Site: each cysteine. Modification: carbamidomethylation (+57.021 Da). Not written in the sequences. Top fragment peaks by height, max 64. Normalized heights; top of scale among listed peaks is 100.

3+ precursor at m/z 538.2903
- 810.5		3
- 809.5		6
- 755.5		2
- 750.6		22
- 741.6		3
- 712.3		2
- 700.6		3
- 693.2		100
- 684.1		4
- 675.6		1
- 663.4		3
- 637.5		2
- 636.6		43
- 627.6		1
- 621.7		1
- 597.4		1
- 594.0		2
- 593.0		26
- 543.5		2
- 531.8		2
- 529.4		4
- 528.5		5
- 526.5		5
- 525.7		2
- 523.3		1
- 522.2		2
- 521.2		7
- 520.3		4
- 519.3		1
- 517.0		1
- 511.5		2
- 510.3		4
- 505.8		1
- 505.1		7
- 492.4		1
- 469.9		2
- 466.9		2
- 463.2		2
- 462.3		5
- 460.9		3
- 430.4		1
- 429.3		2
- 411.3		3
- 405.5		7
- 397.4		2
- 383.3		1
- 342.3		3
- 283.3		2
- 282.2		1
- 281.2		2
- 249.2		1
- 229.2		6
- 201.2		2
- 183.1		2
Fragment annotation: 693.2 y12++ | 636.6 y11++ | 593.0 y10++ | 750.6 y13++ | 405.5 y7++ | 809.5 y7+ | 528.5 b5+ | 510.3 b5-H2O+ | 411.3 b4-H2O+ | 342.3 b3+ | 810.5 y7+ iso1 | 201.2 a2+ | 469.9 y8++ | 429.3 b4+ | 511.5 b5-H2O+ iso1
Peptide: LDLSVFEPDHITVK
Probability correct: 0.99
Modifications: none
Chemical formula: C74H117N17O23
Matched intensity: 71%
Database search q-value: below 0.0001
Neutral mass: 1611.849 Da

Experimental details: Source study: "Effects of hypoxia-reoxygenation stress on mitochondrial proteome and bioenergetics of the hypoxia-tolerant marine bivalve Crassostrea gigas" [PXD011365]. The sample was taken from Magallana gigas. Sample conditions: material: gill mitochondria; extract: phosphoprotein-enriched mitochondrial proteins. Enzymatic digestion was performed using trypsin. Fragment masses are of low resolution, good to about 0.5 m/z.